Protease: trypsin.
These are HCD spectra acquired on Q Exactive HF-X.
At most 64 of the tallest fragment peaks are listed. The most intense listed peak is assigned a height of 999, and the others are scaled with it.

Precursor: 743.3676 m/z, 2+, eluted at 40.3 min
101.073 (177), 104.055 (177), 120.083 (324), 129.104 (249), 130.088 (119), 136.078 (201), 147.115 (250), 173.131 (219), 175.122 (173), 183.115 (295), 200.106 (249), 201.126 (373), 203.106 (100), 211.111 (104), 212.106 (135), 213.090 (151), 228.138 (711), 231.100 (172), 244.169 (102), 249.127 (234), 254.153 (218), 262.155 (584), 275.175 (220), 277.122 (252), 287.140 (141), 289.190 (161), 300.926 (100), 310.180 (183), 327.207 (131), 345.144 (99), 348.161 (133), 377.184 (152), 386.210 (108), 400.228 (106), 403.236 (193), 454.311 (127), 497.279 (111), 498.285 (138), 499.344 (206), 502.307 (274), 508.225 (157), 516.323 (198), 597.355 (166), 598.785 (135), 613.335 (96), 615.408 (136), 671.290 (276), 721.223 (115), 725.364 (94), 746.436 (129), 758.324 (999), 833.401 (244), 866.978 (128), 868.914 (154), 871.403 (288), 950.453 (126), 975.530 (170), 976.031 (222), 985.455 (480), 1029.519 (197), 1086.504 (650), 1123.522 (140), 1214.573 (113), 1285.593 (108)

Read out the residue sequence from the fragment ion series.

With a charge of 2+, the precursor at m/z 743.3676 amounts to 1484.721 Da as a neutral molecule.

y series, C-terminal end first, starting from the mass of water plus a proton (19.018):
y1 175.122: +156.104 = R
y2 262.155: +87.033 = S
y3 377.184: +115.029 = D
y4 508.225: +131.041 = M
y5 671.290: +163.065 = Y
y6 758.324: +87.034 = S
y7 871.403: +113.079 = L/I
y8 985.455: +114.052 = N
y9 1086.504: +101.049 = T
y10 1214.573: +128.069 = Q
y11 1285.593: +71.020 = A
Beyond the last y ion, up to the whole peptide (MH+): 200.13 = perhaps L/I + S, or T + V (order unknown)

From a start of one proton (1.007), the b ions read from the N-terminal end:
b2 201.126: +200.119 = perhaps L/I + S, or T + V (order unknown)
b4 400.228: +199.102 = perhaps A + Q (order unknown)

Reading, N- to C-terminus: [200.119 Da]AQTNLSYMDSR (unresolved stretches are given as masses). Read L as L or I.

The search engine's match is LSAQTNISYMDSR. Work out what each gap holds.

The gap of 200.119 is LS, calculated 200.116.
Its calculated mass is 1484.693 Da, and the precursor gives 1484.721.

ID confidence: 99%
Ion assignments: y6 at 758.324, y9 at 1086.504, y2 at 262.155, y8 at 985.455, b2 at 201.126, b2-H2O at 183.115, y7 at 871.403, y5 at 671.290, a2 at 173.131, b3-H2O at 254.153, immonium Y at 136.078, immonium Q at 101.073, immonium M at 104.055, y1 at 175.122, y4 at 508.225, y3 at 377.184, internal SAQ at 287.140, y10-H2O 2+ at 598.785, y10 at 1214.573, y11 at 1285.593, b4 at 400.228, a3 at 244.169